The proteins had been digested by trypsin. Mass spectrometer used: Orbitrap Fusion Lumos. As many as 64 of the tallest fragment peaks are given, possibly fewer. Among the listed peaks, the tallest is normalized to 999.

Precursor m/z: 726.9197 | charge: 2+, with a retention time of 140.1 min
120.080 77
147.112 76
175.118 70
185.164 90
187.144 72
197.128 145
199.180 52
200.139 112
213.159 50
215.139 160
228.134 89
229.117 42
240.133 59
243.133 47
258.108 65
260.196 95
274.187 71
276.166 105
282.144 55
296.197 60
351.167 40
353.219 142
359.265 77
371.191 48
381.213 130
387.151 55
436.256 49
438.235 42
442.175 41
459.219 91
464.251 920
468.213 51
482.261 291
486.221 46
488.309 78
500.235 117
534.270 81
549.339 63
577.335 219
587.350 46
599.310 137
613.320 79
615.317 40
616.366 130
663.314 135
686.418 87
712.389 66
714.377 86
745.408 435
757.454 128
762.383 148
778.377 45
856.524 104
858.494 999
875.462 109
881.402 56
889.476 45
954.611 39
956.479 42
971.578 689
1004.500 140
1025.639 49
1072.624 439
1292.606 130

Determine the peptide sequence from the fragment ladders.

Since the precursor at m/z 726.9197 has charge 2+, its neutral mass is 1451.825 Da.

y series, reading in from the C-terminus, initial value water plus a proton (19.018):
y1 147.112: +128.094 = K
y2 260.196: +113.084 = L/I
y3 359.265: +99.069 = V
y4 488.309: +129.044 = E
y5 616.366: +128.057 = Q
y6 745.408: +129.042 = E
y7 858.494: +113.086 = L/I
y8 971.578: +113.084 = L/I
y9 1072.624: +101.046 = T
Interval from the last y ion to the full peptide (MH+): 380.21 = an open gap

b ladder (N-terminus first), start = proton (1.007):
b? 381.213: +380.206 = an open gap
b? 482.261: +101.048 = T

Combined: {380.206}TLLEQEVLK. These steps give only the mass of each gap. Each L may be isoleucine.

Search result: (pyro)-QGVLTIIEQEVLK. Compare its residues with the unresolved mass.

(pyro)-QGVL accounts for the 380.206 gap (calc. 380.206).
Its calculated mass is 1451.824 Da, and the precursor gives 1451.825.

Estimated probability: 99%
Identified fragments:
  147.112 y1
  260.196 y2
  359.265 y3
  488.309 y4
  616.366 y5
  745.408 y6
  858.494 y7
  971.578 y8
  1072.624 y9
  381.213 b4
  482.261 b5
  464.251 b5-H2O
  577.335 b6-H2O
  240.133 a3
  353.219 a4
  185.164 int(VL-CO)
  187.144 int(LT-CO)
  197.128 int(LT-H2O)
  213.159 int(VL)
  215.139 int(LT)
  229.117 int(EV)
  243.133 int(IE)
  258.108 int(EQ)
  371.191 int(IEQ)
  387.151 int(EQE)
  486.221 int(EQEV)
  500.235 int(IEQE)